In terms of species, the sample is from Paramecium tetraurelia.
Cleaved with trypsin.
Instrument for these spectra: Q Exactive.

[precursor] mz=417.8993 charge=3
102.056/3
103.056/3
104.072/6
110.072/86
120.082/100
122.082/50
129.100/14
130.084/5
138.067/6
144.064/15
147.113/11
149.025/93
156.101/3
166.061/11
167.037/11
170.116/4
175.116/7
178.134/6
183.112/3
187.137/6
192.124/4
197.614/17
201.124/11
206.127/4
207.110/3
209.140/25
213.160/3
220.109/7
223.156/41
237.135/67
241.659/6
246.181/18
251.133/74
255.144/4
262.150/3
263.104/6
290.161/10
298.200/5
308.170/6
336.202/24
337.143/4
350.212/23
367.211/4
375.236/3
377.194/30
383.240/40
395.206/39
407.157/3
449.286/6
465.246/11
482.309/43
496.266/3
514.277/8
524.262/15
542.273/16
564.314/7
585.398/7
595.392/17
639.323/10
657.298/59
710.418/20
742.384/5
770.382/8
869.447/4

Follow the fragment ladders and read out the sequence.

Taking the precursor at m/z 417.8993 with its charge of 3+, we get a neutral mass of 1250.676 Da.

y ions, from the C-terminus, starting at water plus a proton (19.018):
y1 147.113: +128.095 = K
y2 246.181: +99.068 = V
y3 383.240: +137.059 = H
y4 482.309: +99.069 = V
y5 595.392: +113.083 = L/I
y6 710.418: +115.026 = D
MH+ minus the last y ion: 541.27 = a gap (residues unknown)

b ladder (N-terminus first), start = proton (1.007):
b ion 308.170: +307.163 = a gap (residues unknown)
b ion 395.206: +87.036 = S
b ion 542.273: +147.067 = F
b ion 657.298: +115.025 = D
b ion 770.382: +113.084 = L/I
b ion 869.447: +99.065 = V
Spacing between the final b ion and MH+ minus water: 364.23 = a gap (residues unknown)

From these steps alone: <gap 307.163>SFDLVHVK. Leu and Ile weigh the same, so both are written L.

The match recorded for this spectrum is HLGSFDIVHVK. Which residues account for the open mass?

Gap 307.163 -> HLG (307.164)
The whole peptide comes to 1250.677 Da, against 1250.676 measured.

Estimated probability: 99%
Peak identities:
- 110.072: H immonium
- 120.082: F immonium
- 130.084: y1-17
- 147.113: y1
- 192.124: y3^2
- 209.140: VH-28 internal
- 213.160: IV internal
- 223.156: a2
- 237.135: VH internal
- 241.659: y4^2
- 246.181: y2
- 263.104: FD internal
- 290.161: b3-18
- 298.200: y5^2
- 308.170: b3
- 336.202: VHV internal
- 367.211: a4
- 377.194: b4-18
- 383.240: y3
- 395.206: b4
- 407.157: GSFD internal
- 449.286: IVHV internal
- 465.246: DIVH internal
- 482.309: y4
- 514.277: a5
- 524.262: b5-18
- 542.273: b5
- 595.392: y5
- 657.298: b6
- 710.418: y6
- 742.384: a7
- 770.382: b7
- 869.447: b8